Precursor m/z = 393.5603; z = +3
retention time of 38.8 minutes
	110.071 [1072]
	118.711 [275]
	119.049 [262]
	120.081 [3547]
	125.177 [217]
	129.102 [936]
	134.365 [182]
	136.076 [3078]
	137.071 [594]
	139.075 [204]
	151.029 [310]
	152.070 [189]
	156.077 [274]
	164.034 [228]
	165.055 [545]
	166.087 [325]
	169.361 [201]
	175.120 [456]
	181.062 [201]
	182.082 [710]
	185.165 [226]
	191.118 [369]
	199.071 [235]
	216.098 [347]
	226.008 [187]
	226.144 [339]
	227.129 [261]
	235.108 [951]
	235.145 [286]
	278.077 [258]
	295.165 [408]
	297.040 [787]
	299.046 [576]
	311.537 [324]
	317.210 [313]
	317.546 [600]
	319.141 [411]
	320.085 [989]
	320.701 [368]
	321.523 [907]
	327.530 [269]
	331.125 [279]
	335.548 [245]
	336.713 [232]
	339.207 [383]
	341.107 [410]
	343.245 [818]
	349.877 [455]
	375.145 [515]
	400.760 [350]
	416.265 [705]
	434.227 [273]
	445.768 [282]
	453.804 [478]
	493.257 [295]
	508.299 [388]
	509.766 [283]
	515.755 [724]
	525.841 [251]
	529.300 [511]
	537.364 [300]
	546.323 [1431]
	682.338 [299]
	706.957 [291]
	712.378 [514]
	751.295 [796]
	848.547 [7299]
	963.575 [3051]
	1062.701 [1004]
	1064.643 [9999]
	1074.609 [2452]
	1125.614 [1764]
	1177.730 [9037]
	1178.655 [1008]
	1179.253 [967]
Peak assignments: 136.076: imm Y, 182.082: y1, 199.071: b2-NH3, 216.098: b2, 295.165: y2, 331.125: b3, 416.265: y6-NH3++, 546.323: y8++, 848.547: y6, 963.575: y7, 1074.609: y8-NH3
Peptide matches:
1) SQDKRLRLY (confidence 99%)
PTMs: none | Elemental formula: C51H87N17O15 | Calculated monoisotopic mass: 1177.6568 Da | Share of listed intensity explained: 28% | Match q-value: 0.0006 | Protein: Nephrocystin-4 (NPHP4, O75161) | Residues: 147-155 | Protein's organism: Homo sapiens | Measured neutral mass: 1177.659 Da

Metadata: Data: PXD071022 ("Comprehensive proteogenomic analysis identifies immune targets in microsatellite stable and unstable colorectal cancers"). Sample species: Homo sapiens. Digestion protocol: none (no protease). Spectrometer: Orbitrap Ascend.